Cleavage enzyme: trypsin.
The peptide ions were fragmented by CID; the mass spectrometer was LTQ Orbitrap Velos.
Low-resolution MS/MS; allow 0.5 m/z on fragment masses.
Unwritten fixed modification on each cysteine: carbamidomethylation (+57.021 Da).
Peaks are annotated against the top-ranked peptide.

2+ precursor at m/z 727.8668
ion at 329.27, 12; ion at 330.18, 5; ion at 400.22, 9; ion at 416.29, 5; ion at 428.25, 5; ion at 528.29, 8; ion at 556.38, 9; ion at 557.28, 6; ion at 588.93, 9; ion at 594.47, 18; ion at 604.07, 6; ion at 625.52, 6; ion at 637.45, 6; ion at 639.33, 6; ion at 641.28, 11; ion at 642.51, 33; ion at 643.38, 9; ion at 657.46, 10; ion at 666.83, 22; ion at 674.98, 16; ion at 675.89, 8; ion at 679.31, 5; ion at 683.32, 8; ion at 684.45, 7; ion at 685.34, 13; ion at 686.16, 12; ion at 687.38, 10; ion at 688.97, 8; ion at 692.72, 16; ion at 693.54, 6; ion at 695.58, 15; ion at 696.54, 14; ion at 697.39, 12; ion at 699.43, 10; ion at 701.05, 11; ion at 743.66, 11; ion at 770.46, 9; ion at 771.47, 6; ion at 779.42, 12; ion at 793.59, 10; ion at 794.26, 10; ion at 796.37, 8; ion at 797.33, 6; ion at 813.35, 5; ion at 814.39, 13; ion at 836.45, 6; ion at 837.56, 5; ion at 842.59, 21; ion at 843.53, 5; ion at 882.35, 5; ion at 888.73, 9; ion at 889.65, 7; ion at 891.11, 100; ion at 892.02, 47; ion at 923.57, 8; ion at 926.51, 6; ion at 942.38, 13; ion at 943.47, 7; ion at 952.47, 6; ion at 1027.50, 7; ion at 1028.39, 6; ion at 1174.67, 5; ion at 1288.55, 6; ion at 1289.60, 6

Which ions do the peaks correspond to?
641.28 = y5; 770.46 = y6; 1174.67 = y9; 1288.55 = y10; 428.25 = b3; 556.38 = b4; 685.34 = b5; 814.39 = b6; 942.38 = b7; 882.35 = y7-NH3; 796.37 = b6-H2O; 528.29 = a4; 400.22 = y3 or a3; 771.47 = y6 isotope; 943.47 = b7 isotope; 1289.60 = y10 isotope

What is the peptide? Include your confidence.
1. R[Label:13C(6)15N(4)]NFQEEQINTR[Label:13C(6)15N(4)] [confident]

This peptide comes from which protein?
DnaJ homolog subfamily C member 10 (DNAJC10, Q8IXB1), residues 756 to 766.

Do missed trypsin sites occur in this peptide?
No missed sites.

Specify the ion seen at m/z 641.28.
It is y5 at m/z 641.28: the last 5 residues (QINTR), charge 1+.

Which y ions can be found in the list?
y5, y6, y9 and y10.